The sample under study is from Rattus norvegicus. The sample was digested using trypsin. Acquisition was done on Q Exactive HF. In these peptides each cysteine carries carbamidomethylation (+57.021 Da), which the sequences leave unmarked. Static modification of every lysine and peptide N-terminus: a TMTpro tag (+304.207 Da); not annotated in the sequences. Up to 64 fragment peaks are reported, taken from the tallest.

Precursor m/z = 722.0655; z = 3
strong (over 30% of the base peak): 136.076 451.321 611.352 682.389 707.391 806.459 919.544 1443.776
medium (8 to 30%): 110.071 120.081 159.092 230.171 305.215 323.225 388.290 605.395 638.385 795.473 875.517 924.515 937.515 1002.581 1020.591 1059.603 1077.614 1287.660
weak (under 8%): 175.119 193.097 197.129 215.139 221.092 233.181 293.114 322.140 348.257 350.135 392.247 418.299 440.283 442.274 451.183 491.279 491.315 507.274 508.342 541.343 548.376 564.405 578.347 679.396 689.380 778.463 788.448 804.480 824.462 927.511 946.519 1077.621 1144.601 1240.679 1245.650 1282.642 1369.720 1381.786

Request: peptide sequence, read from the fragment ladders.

The precursor at m/z 722.0655 with charge 3+ has a neutral mass of 2163.175 Da.

y ions: C-terminus first, starting mass water plus a proton (19.018):
y1 451.321: +432.303 = K(+304.21)
y2 611.352: +160.031 = C(+57.02)
y3 682.389: +71.037 = A
y4 795.473: +113.084 = L/I
y5 924.515: +129.042 = E
y7 1144.601: +220.086 = maybe G + Y; order not shown
y8 1245.650: +101.049 = T
Gap between the last y ion and the whole peptide (MH+): 918.53 = a gap, not read here

In the b series, reading runs from the N-terminus and begins at a proton (1.007):
b1 392.247: +391.240 = S with the terminal +304.21
b2 491.315: +99.068 = V
b3 578.347: +87.032 = S
b4 707.391: +129.044 = E
b5 806.459: +99.068 = V
b6 919.544: +113.085 = L/I
b7 1020.591: +101.047 = T
b8 1077.614: +57.023 = G
b9 1240.679: +163.065 = Y
b10 1369.720: +129.041 = E

The peptide in the match is SVSEVITGYEIACK, at 2163.174 Da by calculation. The masses do not tell L from I, so that choice is not read from the ladders.

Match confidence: near certain, 99%
Peak identities:
451.32 → y1
611.35 → y2
682.39 → y3
795.47 → y4
924.52 → y5
1144.60 → y7
1245.65 → y8
392.25 → b1
491.32 → b2
578.35 → b3
707.39 → b4
806.46 → b5
919.54 → b6
1020.59 → b7
1077.61 → b8
1240.68 → b9
1369.72 → b10
689.38 → b4-H2O
788.45 → b5-H2O
1002.58 → b7-H2O
1059.60 → b8-H2O
679.40 → a4
778.46 → a5
193.10 → internal GY-CO
197.13 → internal IT-H2O
215.14 → internal IT
221.09 → internal GY
293.11 → internal YE
322.14 → internal TGY
350.14 → internal GYE
451.18 → internal TGYE
136.08 → Imm-Y
305.22 → intact tag